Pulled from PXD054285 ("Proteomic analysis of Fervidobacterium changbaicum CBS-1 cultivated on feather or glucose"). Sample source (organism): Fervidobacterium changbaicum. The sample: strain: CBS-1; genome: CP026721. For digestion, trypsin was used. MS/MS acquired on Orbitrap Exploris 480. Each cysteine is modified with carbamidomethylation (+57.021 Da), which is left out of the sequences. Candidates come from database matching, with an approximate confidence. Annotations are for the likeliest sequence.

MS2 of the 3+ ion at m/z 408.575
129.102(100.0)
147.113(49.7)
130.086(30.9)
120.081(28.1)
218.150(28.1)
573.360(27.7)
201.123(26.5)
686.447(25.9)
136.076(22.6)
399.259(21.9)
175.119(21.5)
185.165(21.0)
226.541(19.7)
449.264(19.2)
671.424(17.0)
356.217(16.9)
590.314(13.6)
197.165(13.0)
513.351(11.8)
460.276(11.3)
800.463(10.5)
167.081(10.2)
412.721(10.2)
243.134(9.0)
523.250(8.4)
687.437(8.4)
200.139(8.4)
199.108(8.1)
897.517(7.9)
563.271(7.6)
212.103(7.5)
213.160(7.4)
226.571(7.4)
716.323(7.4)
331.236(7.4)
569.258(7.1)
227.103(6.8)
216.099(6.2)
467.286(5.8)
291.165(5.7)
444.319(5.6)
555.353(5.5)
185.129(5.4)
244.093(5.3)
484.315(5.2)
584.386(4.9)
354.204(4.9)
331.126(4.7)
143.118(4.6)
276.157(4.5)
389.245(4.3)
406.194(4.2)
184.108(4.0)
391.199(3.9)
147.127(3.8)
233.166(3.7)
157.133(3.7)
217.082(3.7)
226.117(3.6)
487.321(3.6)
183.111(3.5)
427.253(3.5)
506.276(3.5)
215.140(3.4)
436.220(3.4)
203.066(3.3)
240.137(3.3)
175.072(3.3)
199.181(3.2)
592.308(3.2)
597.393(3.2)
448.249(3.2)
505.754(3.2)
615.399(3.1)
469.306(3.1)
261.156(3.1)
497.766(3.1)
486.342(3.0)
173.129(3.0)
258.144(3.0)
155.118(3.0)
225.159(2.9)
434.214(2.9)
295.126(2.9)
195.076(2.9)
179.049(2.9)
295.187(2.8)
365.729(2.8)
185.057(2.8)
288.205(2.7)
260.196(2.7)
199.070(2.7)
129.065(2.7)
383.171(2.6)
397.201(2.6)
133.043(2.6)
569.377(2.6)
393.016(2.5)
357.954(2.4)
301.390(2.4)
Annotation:
175.119	y1
185.165	a2
449.264	y8 2+
671.424	y6
513.351	y4
800.463	y7
200.139	y3-NH3 2+
897.517	y8
213.160	b2
584.386	y5
506.276	y9 2+
497.766	y9-NH3 2+
First choice: IVNPESAPLKR
ID confidence: 0.99
Modifications: none
Bonds covered: 7 of 10
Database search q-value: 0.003
Species: Fervidobacterium changbaicum
Specificity: one end was not made by the enzyme
Order not shown by the fragments: I1-V2, P8-K10